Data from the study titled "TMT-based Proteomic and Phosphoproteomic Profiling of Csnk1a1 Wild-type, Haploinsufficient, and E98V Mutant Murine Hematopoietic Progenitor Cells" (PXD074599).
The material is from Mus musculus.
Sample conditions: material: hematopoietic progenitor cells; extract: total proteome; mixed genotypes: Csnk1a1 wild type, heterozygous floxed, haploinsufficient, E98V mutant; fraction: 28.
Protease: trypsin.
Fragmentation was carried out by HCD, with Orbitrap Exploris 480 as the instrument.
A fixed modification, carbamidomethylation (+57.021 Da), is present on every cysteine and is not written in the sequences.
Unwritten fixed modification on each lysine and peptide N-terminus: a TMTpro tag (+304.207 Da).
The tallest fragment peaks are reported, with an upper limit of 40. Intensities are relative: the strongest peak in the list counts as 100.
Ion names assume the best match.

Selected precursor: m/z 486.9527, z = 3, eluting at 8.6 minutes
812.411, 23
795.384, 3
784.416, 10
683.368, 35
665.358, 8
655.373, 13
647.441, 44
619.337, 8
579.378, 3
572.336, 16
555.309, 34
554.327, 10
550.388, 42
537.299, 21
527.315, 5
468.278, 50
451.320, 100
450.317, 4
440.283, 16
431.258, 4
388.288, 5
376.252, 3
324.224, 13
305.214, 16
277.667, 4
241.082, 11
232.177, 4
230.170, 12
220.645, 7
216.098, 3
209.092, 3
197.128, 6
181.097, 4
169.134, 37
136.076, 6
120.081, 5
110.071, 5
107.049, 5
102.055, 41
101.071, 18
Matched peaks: y1 +K (451.320), y2 +V (550.388), y3 +P (647.441), y3(2+) (324.224), b1 +Y (468.278), b2 +S (555.309), b3 +Q (683.368), b4 +E (812.411), b2-H2O (537.299), b3-H2O (665.358), b4-NH3 (795.384), a1 (440.283), a2 (527.315), a3 (655.373), a4 (784.416), PV-CO internal (169.134), PV internal (197.128), SQ internal (216.098), imm Q (101.071), imm E (102.055), imm Y (136.076), whole tag (305.214)
Top hit: YSQEPVK
Est. probability: 99%
Mods: only the fixed ones
Chemical formula: C54[13C]14H109N11[15N]4O19
Precursor error: -0.9 ppm
Matched intensity: 83%
Bond coverage: 6 of 6
Neutral mass: 1457.836 Da
Order taken from the database: none